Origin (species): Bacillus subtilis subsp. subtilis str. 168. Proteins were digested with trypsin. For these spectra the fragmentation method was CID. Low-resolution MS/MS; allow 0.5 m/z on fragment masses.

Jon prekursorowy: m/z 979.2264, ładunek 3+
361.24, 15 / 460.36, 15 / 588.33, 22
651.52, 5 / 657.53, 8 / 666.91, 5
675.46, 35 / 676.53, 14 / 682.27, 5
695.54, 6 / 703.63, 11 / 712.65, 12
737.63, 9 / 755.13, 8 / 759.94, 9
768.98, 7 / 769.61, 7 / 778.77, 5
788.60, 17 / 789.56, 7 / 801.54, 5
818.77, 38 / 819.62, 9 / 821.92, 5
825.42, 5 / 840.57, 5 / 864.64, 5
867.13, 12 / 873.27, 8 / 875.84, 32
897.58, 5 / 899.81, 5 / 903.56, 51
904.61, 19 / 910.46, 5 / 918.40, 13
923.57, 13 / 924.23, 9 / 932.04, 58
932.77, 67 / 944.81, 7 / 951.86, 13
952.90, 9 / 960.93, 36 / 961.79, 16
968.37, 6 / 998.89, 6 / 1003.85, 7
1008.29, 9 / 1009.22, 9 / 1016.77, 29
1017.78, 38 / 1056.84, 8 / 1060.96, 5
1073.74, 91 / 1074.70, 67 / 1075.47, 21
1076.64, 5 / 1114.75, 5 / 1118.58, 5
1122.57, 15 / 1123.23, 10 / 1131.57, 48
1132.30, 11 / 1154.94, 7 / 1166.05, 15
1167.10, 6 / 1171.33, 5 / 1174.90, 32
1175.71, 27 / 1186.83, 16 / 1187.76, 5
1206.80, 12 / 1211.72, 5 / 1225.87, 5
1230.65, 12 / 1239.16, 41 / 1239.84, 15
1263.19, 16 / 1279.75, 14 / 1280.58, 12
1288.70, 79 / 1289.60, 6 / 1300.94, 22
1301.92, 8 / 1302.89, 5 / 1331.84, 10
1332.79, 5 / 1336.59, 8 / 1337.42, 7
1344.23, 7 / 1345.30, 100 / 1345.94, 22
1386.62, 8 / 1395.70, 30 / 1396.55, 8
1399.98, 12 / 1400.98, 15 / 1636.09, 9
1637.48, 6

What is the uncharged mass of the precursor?
By the relation M = (m/z − 1.00728) × 3, M is 2934.657 Da.

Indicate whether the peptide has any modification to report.
Yes; carbamidomethylation on C1.

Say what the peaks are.
361.24: y3 +ITK
460.36: y4 +V
588.33: y5 +Q
675.46: y6 +S
788.60: y7 +L
903.56: y8 +D
1016.77: y9 +I
1073.74: y10 +G
1186.83: y11 +L
1300.94: y12 +N
1399.98: y13 +V
1154.94: y21^2
1239.84: y23^2 +GI
1331.84: y25^2 +LA
712.65: b13^2
768.98: b14^2 +I
1636.09: b15 +V
818.77: b15^2
875.84: b16^2 +N
932.04: b17^2 +L
960.93: b18^2 +G
1131.57: b21^2 +IDL
1174.90: b22^2 +S
1239.16: b23^2 +Q
1288.70: b24^2 +V
1395.70: b26^2 +IT
657.53: y6-H2O
864.64: b8-NH3
703.63: b13-H2O^2
951.86: b18-H2O^2
1008.29: b19-H2O^2
1386.62: b26-H2O^2
676.53: y6 13C
789.56: y7 13C
904.61: y8 13C
1187.76: y11 13C
1301.92: y12 13C

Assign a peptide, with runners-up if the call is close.
- C(+57.02)LLAGIRPEIAQTIVNLGIDLSQVITK [0.99]

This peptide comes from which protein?
RsbT co-antagonist protein RsbRA (rsbRA, P42409), residues 225 to 251.

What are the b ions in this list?
b13, b14, b15, b16, b17, b18, b21, b22, b23, b24 and b26.